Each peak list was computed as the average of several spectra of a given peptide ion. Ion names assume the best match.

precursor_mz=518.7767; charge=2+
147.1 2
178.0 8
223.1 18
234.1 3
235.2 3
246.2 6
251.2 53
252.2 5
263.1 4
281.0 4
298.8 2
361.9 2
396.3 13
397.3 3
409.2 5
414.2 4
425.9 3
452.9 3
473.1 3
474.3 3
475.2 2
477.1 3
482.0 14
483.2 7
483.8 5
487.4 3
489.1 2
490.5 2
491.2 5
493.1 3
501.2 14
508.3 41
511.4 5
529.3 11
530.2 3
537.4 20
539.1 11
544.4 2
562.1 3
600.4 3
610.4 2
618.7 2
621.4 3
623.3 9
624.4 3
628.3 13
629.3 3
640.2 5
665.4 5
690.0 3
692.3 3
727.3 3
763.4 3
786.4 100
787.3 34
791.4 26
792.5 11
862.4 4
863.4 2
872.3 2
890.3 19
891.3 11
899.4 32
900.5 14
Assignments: y1+ at 147.1; a2+ at 223.1; y2+ at 246.2; b2+ at 251.2; b6++ or b3-H2O+ at 396.3; y3+ at 409.2; b3+ at 414.2; a4+ at 501.2; y4+ at 508.3; b4+ at 529.3; b4+ iso1 at 530.2; y5+ at 623.3; y5+ iso1 at 624.4; b5+ at 628.3; b5+ iso1 at 629.3; a6+ at 763.4; y6+ at 786.4; y6+ iso1 at 787.3; b6+ at 791.4; b6+ iso1 at 792.5; a7+ at 862.4; b7+ at 890.3; b7+ iso1 at 891.3; y7+ at 899.4; y7+ iso1 at 900.5
Best candidate: HLYDVYVK - 0.99
Formula: C50H73N11O13 | Monoisotopic mass: 1035.5389 Da | Matched intensity: 73% | Protein match: Probable arginine--tRNA ligase, cytoplasmic (mrs1, O74781) | Protein positions: 217-224 | Species: Schizosaccharomyces pombe | Order not shown by the fragments: none

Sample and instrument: The origin of the sample is Schizosaccharomyces pombe. Fragmentation used: CID. The fragment scans are low resolution (about ±0.5 m/z).